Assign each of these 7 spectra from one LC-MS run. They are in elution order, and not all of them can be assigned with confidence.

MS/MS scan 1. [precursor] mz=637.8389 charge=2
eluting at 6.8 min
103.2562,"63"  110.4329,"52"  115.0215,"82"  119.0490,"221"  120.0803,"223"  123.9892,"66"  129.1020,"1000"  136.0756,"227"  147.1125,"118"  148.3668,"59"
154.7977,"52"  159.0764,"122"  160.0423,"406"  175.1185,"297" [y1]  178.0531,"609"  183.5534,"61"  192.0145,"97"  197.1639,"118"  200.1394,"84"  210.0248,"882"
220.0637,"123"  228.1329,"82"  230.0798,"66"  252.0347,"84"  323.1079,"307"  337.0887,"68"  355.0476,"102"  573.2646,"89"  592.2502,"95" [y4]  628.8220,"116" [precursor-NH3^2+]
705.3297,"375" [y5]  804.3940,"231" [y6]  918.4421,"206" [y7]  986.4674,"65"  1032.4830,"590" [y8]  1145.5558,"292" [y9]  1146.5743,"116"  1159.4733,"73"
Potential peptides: {"KINNVLC[+57.0215]QER picked at isotope +1": "confident, 99%"}
Intensity explained: 28% | Cleavages seen: 7 of 9

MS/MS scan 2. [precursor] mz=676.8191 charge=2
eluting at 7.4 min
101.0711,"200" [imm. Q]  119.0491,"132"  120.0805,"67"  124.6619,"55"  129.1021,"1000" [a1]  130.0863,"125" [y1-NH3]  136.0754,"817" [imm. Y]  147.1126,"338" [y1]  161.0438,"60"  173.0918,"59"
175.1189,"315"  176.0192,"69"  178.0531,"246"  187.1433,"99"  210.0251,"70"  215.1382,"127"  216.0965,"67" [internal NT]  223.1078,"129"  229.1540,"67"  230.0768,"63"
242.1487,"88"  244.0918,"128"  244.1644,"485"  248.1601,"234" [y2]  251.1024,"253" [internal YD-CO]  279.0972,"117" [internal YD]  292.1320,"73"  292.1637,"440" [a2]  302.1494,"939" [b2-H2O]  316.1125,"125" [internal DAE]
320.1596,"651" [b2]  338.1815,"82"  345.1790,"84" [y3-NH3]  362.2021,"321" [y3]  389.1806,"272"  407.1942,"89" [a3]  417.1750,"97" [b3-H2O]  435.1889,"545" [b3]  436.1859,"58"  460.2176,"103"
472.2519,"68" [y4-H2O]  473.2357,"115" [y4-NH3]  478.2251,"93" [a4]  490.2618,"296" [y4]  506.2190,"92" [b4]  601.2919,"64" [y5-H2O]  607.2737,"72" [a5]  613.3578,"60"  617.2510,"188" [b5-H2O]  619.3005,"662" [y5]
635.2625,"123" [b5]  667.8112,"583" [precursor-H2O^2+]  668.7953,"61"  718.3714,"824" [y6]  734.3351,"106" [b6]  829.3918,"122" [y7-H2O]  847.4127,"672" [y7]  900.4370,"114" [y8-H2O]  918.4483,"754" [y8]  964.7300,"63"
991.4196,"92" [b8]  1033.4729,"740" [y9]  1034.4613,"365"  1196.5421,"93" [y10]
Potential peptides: {"[+27.9949]-KYDAEVEQNTK": "likely, 75%", "K[+27.9949]YDAEVEQNTK": "unlikely, 15%"}

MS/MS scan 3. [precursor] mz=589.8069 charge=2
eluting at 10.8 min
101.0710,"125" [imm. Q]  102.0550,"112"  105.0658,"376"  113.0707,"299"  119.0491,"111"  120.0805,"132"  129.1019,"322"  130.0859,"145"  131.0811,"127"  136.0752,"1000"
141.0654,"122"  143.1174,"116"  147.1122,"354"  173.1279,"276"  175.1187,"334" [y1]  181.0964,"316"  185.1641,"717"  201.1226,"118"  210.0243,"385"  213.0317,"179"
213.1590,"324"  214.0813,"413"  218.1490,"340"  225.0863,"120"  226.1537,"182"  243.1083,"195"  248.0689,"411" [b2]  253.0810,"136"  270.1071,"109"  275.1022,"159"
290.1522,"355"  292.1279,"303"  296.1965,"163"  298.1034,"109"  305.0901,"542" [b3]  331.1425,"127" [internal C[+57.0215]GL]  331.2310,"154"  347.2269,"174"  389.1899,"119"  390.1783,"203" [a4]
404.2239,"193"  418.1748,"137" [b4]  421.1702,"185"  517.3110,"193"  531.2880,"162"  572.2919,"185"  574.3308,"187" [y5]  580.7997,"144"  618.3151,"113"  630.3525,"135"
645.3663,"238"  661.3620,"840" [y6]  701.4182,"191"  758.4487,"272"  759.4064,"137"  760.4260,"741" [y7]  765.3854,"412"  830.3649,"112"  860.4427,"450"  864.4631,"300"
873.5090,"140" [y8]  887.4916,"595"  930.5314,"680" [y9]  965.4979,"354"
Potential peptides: {"SC[+57.0215]GLVSSLQAR picked at isotope +1": "confident, 99%"}
Intensity explained: 26% | Cleavages seen: 6 of 10

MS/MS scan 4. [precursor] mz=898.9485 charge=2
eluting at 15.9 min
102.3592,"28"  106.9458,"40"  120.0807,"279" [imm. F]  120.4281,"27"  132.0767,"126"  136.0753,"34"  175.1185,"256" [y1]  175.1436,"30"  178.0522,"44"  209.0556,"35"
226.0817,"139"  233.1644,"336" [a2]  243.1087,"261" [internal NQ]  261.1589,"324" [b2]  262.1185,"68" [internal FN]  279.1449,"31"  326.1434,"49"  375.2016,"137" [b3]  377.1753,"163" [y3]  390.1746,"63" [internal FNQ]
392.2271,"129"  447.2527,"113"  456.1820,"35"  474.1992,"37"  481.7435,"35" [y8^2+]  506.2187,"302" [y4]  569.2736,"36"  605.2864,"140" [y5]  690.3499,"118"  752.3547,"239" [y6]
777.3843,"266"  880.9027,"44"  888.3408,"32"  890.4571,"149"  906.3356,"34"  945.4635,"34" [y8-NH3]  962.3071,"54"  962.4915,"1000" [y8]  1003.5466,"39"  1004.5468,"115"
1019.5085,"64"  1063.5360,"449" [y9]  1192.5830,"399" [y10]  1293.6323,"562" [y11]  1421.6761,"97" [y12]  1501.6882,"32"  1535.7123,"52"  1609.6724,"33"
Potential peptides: {"IFNQTETPIFVESDR picked at isotope +1": "confident, 99%"}
Intensity explained: 72% | Cleavages seen: 11 of 14

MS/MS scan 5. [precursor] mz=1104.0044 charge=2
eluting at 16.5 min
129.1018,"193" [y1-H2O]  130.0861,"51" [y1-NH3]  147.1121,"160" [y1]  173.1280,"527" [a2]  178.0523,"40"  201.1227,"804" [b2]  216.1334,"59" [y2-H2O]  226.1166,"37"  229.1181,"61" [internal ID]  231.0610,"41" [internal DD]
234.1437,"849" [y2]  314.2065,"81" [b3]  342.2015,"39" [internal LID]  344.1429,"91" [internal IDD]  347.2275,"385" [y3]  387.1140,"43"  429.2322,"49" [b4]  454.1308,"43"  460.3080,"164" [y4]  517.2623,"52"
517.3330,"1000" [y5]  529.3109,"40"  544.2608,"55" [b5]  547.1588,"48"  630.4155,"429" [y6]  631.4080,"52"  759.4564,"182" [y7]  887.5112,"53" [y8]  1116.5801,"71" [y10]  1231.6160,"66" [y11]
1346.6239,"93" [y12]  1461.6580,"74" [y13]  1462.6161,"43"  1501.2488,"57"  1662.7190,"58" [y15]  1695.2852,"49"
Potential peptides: {"SLIDDSNDDDDNQEIGLISK picked at isotope +1": "confident, 99%"}
Intensity explained: 92% | Cleavages seen: 16 of 19

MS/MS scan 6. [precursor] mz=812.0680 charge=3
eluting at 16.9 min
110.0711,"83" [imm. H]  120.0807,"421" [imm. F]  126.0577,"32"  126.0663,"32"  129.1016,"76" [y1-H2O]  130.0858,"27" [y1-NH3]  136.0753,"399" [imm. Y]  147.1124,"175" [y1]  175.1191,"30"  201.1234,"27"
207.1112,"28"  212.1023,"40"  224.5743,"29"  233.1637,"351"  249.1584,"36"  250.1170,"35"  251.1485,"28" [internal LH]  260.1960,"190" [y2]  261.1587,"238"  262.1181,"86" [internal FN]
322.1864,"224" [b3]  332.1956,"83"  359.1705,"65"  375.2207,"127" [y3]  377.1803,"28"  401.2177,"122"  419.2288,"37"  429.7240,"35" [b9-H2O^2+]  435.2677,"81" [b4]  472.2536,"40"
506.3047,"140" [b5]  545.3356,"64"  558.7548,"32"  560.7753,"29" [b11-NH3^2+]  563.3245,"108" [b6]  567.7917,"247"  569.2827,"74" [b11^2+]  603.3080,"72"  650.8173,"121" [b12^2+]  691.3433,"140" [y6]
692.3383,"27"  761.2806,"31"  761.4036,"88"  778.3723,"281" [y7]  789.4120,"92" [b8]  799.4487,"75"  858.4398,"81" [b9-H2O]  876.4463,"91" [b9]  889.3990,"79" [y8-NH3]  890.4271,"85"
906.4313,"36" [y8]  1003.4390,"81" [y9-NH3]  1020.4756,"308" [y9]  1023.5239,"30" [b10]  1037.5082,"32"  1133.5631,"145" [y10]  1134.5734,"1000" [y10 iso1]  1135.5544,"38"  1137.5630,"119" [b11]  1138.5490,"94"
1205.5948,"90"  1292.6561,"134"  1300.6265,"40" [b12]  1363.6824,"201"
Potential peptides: {"ALHLAGPESFNYLNQSGC[+57.0215]VDIK picked at isotope +1": "confident, 99%"}
Intensity explained: 66% | Cleavages seen: 16 of 21

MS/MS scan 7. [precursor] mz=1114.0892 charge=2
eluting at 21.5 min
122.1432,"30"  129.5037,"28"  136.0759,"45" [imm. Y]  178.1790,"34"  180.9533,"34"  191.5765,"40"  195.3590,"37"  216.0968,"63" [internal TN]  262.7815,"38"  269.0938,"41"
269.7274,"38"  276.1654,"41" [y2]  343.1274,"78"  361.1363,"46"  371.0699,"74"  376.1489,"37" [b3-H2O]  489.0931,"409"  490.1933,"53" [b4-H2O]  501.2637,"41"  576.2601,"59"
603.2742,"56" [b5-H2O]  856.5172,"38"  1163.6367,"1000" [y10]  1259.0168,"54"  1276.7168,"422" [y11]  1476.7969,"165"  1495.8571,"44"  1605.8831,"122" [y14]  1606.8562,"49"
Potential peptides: {"EYTNIESILPTTNVLYVTR picked at isotope +1": "possible, 60%"}

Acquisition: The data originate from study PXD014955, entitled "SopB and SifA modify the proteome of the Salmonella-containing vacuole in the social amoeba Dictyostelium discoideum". The study's record names Dictyostelium discoideum and Salmonella enterica subsp. enterica serovar Typhimurium str. 14028S. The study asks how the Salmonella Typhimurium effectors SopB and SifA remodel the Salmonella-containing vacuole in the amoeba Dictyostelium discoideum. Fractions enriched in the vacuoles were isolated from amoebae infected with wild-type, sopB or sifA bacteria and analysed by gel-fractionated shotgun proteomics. Digestion was done with trypsin. The fragmentation method was HCD, and the measurements were made on Q Exactive.